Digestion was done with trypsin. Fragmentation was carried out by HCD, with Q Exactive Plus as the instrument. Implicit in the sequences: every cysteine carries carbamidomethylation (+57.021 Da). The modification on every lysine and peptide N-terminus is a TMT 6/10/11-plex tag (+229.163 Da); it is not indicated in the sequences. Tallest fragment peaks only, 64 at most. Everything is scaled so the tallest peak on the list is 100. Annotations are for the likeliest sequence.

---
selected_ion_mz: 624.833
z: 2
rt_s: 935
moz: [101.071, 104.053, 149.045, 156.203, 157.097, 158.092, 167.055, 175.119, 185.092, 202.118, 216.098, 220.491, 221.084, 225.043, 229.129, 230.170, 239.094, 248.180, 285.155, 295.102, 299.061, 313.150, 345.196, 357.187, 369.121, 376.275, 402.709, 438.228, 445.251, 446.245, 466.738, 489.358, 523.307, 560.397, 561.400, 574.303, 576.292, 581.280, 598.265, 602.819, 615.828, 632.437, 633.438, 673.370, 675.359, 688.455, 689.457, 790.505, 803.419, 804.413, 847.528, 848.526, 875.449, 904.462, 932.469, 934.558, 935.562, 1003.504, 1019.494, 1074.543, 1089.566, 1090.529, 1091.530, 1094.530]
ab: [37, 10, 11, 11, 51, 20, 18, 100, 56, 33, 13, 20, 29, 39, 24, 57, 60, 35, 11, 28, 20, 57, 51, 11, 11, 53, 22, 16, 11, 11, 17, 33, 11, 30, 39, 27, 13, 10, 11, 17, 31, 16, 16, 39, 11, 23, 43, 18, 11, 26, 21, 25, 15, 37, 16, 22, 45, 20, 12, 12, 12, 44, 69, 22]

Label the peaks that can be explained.
y1 +R 175.119, y5 445.251, y6 +M 576.292, y7 +V 675.359, y8 +Q 803.419, y9 +T 904.462, b1 +D 345.196, b2 +T 446.245, b3 +Q 574.303, b4 +V 673.370, b5 +M 804.413, b6 +A 875.449, b7 +G 932.469, b8 +A 1003.504, b9 +A 1074.543, y1-17 158.092, y2-17 229.129, y4-17 357.187, parent-18(2+) 615.828, Imm-Q 101.071, Imm-M 104.053, cleaved tag 230.170

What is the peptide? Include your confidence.
- DTQVMAGAAR, probability 0.99

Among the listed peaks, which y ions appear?
y1, y5, y6, y7, y8 and y9.